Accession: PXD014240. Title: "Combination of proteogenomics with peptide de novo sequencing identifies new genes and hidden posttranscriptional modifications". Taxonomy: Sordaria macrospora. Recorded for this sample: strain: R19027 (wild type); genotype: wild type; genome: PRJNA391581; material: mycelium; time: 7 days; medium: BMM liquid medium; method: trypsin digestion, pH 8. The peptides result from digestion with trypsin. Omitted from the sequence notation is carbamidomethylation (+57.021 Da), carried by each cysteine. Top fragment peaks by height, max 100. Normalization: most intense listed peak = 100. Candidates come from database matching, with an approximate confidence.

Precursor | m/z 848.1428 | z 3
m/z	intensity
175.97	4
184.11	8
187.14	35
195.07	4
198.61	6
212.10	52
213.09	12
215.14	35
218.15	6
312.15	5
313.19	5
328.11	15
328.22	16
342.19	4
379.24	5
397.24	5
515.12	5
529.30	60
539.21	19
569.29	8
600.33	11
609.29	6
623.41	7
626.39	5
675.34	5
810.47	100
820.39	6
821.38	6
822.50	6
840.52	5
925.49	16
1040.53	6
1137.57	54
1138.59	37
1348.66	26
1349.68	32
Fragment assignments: y2+ +AK = 218.15, y5+ +PDV = 529.30, y6+ +A = 600.33, y8+ +PL = 810.47, y9+ +D = 925.49, y10+ +D = 1040.53, y11+ +P = 1137.57, y11++ = 569.29, y13+ +PN = 1348.66, b2+ +TI = 215.14, b3+ +L = 328.22, b8+ = 840.52, b6-H2O+ = 623.41, b8-H2O+ = 822.50, a2+ = 187.14, PN-CO internal = 184.11, PN internal = 212.10, PD internal = 213.09, PDV internal = 312.15, IQA internal = 313.19, PDD internal = 328.11, PNPDD internal = 539.21, PDDPLA internal = 609.29
Peptide call: TILLSIQALLGAPNPDDPLAPDVAK
Est. probability: 0.90
PTMs: none
Elemental formula: C115H192N28O36
Theoretical neutral mass: 2541.4054 Da
Precursor mass error: +0.5 ppm
Share of listed intensity explained: 81%
Bond coverage: 11 of 24
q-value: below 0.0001
Order not shown by the fragments: T1-I2, L4-A8, L9-A12, P13-N14, P18-L19, P21-V23, A24-K25